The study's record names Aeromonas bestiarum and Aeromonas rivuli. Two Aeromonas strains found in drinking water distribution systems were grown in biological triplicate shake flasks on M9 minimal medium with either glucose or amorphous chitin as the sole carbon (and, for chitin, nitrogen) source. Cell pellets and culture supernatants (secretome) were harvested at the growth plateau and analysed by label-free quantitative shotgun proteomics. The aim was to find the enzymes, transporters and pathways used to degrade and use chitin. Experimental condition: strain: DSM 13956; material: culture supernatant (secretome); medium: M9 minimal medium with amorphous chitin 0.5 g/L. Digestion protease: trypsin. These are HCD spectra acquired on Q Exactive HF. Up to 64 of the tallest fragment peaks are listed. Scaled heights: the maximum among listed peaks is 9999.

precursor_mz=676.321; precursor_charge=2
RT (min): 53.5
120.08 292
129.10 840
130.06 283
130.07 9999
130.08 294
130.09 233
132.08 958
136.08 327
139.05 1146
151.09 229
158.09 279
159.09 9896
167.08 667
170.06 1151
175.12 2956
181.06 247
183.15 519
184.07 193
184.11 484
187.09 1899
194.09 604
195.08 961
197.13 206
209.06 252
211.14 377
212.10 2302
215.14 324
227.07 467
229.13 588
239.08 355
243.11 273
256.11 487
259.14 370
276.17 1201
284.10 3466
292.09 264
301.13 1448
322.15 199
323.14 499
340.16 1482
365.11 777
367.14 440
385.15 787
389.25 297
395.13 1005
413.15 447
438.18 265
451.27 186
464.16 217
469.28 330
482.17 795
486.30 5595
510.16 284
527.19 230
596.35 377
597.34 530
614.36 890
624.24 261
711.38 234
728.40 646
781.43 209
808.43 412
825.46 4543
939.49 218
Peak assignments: 175.12 (y1) | 276.17 (y2) | 389.25 (y3) | 486.30 (y4) | 614.36 (y5) | 728.40 (y6) | 825.46 (y7) | 939.49 (y8) | 227.07 (b2) | 413.15 (b3) | 527.19 (b4) | 624.24 (b5) | 158.09 (y1-NH3) | 259.14 (y2-NH3) | 469.28 (y4-NH3) | 596.35 (y5-H2O) | 597.34 (y5-NH3) | 711.38 (y6-NH3) | 808.43 (y7-NH3) | 209.06 (b2-H2O) | 395.13 (b3-H2O) | 510.16 (b4-NH3) | 385.15 (a3) | 183.15 (internal PL-CO) | 184.11 (internal NP-CO) | 197.13 (internal LT-H2O) | 211.14 (internal PL) | 212.10 (internal NP) | 215.14 (internal LT) | 243.11 (internal NQ) | 301.13 (internal WN) | 340.16 (internal PNQ) | 159.09 (imm(W))
Possible peptides:
- (-17.03)-QDWNPNQPLTR (confidence 99%)
PTMs: cyclisation to pyroglutamate on the N-terminus
Matched intensity: 58%
Backbone bonds with an ion: 9 of 10
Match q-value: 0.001
Precursor neutral mass: 1350.627 Da